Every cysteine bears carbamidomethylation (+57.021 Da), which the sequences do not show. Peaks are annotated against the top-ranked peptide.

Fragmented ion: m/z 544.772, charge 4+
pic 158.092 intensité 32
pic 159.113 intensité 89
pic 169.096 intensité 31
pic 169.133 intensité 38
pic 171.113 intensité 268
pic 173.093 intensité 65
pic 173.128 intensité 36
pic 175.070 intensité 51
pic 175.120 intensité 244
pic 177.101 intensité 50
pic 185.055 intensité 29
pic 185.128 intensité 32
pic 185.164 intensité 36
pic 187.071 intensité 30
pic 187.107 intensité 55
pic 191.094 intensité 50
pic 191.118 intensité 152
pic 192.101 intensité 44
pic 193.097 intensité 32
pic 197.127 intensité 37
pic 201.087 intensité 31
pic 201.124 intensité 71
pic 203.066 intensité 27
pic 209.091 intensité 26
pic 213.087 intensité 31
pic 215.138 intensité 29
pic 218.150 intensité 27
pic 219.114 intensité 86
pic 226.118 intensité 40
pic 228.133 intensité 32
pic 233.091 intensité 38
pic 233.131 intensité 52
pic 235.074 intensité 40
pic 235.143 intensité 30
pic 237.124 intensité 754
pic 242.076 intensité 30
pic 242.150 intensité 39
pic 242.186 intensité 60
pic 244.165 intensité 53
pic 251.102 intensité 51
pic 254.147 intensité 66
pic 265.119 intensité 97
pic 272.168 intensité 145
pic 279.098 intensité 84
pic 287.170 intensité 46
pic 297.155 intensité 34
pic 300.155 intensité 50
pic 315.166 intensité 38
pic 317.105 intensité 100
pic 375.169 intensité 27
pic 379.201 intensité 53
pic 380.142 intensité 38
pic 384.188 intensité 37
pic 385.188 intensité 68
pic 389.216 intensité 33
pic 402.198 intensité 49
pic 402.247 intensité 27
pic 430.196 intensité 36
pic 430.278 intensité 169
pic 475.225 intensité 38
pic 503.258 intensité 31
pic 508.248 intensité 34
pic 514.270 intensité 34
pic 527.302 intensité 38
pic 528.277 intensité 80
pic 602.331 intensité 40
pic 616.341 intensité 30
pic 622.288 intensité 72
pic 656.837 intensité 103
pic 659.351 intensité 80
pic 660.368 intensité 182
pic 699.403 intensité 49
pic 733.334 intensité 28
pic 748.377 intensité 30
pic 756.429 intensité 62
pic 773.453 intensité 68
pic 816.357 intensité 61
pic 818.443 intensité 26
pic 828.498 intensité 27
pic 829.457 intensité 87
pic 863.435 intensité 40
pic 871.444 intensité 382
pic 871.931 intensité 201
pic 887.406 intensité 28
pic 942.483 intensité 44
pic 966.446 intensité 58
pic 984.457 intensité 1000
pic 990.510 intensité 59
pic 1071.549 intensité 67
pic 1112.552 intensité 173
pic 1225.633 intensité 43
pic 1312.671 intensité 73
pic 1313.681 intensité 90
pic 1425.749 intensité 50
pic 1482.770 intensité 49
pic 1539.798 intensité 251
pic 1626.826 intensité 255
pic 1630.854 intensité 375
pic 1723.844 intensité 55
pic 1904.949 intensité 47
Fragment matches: 379.201: y3 +TMK, 508.248: y4 +E, 622.288: y5 +N, 816.357: y7 +GH, 887.406: y8 +A, 984.457: y9 +P, 1112.552: y10 +K, 1225.633: y11 +L, 1312.671: y12 +S, 656.837: y12²⁺, 1425.749: y13 +I, 1482.770: y14 +G, 1539.798: y15 +G, 1626.826: y16 +S, 171.113: b2 +GI, 966.446: y9-H2O, 1723.844: y17-H2O, 254.147: b3-H2O, 244.165: a3, 226.118: internal PAG, 228.133: internal GGI, 315.166: internal SGGI, 380.142: internal TYD, 1313.681: y12+i
Peptide matches:
1. GITYDSGGISLKPAGHNETMK	very strong, 99%
Mods: none
Elemental formula: C93H150N26O32S
Explained intensity: 34%
Bonds covered: 14 of 20
Source protein: Probable cytosol aminopeptidase (pepA, A0ABY3Z7W7)
Position in protein: 277-297
Measured neutral mass: 2175.059 Da
Order not shown by the fragments: G1-I2, T3-D5, G15-H16, T19-K21

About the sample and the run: The specimen is from Streptomyces rimosus subsp. rimosus. Conditions of this sample: material: cells. The proteins had been digested by trypsin. Spectrometer: Q Exactive HF. The software merged each recognised isotope cluster into one peak at charge 1.